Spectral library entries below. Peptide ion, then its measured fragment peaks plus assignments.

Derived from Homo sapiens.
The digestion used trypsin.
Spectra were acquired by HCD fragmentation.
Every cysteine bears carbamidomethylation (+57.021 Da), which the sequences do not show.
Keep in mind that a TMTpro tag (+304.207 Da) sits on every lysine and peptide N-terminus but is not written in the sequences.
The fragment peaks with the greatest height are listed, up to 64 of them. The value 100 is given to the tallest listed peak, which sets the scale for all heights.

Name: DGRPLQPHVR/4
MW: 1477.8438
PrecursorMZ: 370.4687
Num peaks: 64
110.071 32 imm H
112.087 8 imm R-NH3
115.052 6
115.087 9
116.071 4
118.062 5
120.069 5
140.082 4
142.097 5
158.093 7 y1-NH3+
166.061 6
175.119 57 y1+
183.149 12 int PL-CO
197.103 13
198.639 17
206.127 15 y3++
207.124 10 int PH-CO
209.140 7 int HV-CO
211.144 6 int PL
214.130 13 int GR
235.119 25 int PH
237.135 10 int HV
254.653 29 y4++
257.161 9 y2-NH3+
274.187 52 y2+
285.010 12
305.215 9 intact tag
310.170 4 y5-NH3++
317.187 33 b3++
334.187 5 int PHV
339.203 4 int PLQ
348.202 18
348.258 5
353.877 10 y9+++
355.070 10
365.223 4
365.713 23 b4++
394.220 10 y3-NH3+
396.272 14
408.258 52
411.247 57 y3+
420.243 52 b1+
422.255 53 b5++
424.267 22 int GRPL
430.768 32
441.293 15
451.322 4
472.287 24
477.771 4 b6-NH3++
486.284 28 b6++
491.271 11 y4-NH3+
494.291 5
508.299 100 y4+
521.798 9 y9-NH3++
524.330 8
530.312 15 y9++
552.325 14
579.312 14
587.826 13
616.340 6 b3-NH3+
619.330 19 y5-NH3+
636.357 7 y5+
749.441 5 y6+
846.494 7 y7+
Confidence in the match: 99%